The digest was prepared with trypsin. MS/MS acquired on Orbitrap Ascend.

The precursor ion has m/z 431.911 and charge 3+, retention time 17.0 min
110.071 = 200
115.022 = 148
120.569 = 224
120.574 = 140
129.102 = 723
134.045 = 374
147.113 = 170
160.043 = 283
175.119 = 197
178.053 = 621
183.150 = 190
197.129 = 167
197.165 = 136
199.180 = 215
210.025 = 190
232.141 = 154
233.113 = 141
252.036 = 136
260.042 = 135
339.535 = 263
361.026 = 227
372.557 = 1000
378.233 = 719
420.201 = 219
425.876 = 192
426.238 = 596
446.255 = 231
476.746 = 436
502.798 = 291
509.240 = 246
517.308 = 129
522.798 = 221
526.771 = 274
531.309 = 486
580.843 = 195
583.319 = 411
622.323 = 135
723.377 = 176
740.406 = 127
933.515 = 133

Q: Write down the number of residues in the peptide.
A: Its length is 11 residues.

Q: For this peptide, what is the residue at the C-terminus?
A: Aspartate [D].

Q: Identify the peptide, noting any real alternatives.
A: KLSQEHKPLVD (99%)

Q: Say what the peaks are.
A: 110.071 immonium H; 134.045 y1; 233.113 y2; 426.238 b7(2+); 522.798 b9-NH3(2+); 526.771 y9(2+); 531.309 b9(2+); 580.843 b10(2+); 583.319 y10(2+); 723.377 b6

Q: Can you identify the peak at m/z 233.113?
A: The m/z 233.113 peak is y2, meaning the last 2 residues (VD), charge 1+.